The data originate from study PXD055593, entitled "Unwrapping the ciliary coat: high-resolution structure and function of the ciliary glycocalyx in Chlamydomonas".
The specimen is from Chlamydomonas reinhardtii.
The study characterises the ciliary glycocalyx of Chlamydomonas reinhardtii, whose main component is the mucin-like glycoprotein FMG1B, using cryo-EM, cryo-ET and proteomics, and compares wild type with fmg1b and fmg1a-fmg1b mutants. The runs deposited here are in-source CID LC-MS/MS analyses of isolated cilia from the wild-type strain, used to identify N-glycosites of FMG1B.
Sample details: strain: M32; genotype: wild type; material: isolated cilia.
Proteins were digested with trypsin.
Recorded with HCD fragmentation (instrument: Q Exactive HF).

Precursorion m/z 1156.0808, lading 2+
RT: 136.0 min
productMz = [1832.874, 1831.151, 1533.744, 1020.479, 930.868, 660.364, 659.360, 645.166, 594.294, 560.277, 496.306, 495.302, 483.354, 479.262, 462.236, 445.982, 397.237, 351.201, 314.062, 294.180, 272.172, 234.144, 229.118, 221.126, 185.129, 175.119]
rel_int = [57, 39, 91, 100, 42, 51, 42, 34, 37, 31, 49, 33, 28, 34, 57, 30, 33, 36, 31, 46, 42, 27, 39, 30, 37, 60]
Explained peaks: 294.180 = y2+ +FK; 351.201 = y3+ +G; 479.262 = y4+ +Q; 594.294 = y5+ +D; 1020.479 = b8+; 1533.744 = b13+; 1832.874 = b16+ +LAD; 462.236 = y4-NH3+; 185.129 = internal-LA; 229.118 = internal-VE
Possible peptides:
#1 VRYPQFNDVVEADLADQGFK	fairly high, 90%
Modifications: none; Error: +8.2 ppm; Observed mass: 2310.147 Da